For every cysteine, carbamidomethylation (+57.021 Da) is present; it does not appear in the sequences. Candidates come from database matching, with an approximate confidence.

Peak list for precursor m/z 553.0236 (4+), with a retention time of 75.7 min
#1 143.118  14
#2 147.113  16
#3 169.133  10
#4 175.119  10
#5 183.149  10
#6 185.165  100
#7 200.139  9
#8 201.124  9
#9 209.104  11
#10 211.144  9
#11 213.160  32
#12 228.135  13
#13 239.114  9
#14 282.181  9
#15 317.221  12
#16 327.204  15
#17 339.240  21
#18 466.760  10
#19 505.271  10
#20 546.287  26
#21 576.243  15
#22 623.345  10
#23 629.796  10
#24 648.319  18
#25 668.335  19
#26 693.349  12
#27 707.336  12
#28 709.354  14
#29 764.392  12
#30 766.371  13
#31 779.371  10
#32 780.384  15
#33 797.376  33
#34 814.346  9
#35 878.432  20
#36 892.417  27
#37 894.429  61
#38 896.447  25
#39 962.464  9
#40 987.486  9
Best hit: LKAYLM[Oxidation]SQPLAYHTPDCGK (prob. 60%)
Fragment ions:
147.11 y1
576.24 y5
629.80 y11 2+
814.35 y7

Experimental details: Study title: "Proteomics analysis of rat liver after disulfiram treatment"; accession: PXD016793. Organism: Rattus norvegicus. Sample details: strain: Sprague-Dawley; material: liver; treatment: disulfiram; dose: 100 mg/kg body weight; medium: standard diet; time: 12 weeks. Protease used: trypsin. Spectra from Q Exactive, fragmentation method HCD.